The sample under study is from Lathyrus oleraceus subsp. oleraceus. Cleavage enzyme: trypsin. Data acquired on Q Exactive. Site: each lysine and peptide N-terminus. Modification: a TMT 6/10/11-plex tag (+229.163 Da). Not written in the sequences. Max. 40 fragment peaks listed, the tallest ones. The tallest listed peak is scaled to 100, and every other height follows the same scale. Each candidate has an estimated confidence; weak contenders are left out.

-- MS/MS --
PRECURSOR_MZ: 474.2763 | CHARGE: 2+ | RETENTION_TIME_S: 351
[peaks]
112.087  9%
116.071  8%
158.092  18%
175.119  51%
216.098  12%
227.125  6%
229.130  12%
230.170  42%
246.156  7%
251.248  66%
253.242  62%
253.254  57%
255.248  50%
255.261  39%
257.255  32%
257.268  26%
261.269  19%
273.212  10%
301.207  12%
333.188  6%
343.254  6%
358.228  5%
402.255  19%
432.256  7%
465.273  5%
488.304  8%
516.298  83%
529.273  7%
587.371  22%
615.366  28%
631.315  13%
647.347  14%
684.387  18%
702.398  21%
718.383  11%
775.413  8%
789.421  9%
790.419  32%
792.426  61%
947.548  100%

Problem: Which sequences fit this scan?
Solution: ATNVSAR
Assignment confidence: 99%

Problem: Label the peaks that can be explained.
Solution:
ion	m/z
immonium R-NH3	112.087
y(1)-NH3	158.092
y(1)	175.119
y(2)-NH3	229.130
intact tag	230.170
y(2)	246.156
a(1)	273.212
b(1)	301.207
y(3)	333.188
b(2)	402.255
y(4)	432.256
p-H2O++	465.273
a(3)	488.304
b(3)	516.298
y(5)-NH3	529.273
a(4)	587.371
b(4)	615.366
y(6)	647.347
b(5)-H2O	684.387
b(5)	702.398
p	947.548

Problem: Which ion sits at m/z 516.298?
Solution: m/z 516.298 corresponds to b(3), i.e. the first 3 residues (ATN), charge 1+.

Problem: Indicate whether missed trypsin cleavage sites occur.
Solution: There are none.

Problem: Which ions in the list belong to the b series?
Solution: b1, b2, b3, b4 and b5.